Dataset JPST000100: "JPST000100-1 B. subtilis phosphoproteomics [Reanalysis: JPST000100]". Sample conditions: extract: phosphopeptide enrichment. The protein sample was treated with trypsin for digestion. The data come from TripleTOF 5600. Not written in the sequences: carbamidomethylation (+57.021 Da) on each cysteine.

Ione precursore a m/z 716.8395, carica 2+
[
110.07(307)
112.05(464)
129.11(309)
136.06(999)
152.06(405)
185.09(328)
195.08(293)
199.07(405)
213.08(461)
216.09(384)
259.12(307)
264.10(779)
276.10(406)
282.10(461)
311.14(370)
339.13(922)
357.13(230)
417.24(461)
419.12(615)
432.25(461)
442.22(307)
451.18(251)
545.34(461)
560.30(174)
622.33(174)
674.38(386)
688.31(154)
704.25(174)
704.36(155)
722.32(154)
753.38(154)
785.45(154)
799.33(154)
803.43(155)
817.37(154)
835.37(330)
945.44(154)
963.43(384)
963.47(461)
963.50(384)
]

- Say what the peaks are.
  185.09 = a2+ | 213.08 = b2+ | 282.10 = b3-H2O+ | 339.13 = b4-H2O+ | 419.12 = internal CEE | 432.25 = y3+ | 545.34 = y4+ | 674.38 = y5+ | 803.43 = y6+ | 945.44 = y7-H2O+ | 963.47 = y7+

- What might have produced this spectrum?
  1. [-17.0265]-QTSGICEELREK (prob. 0.99)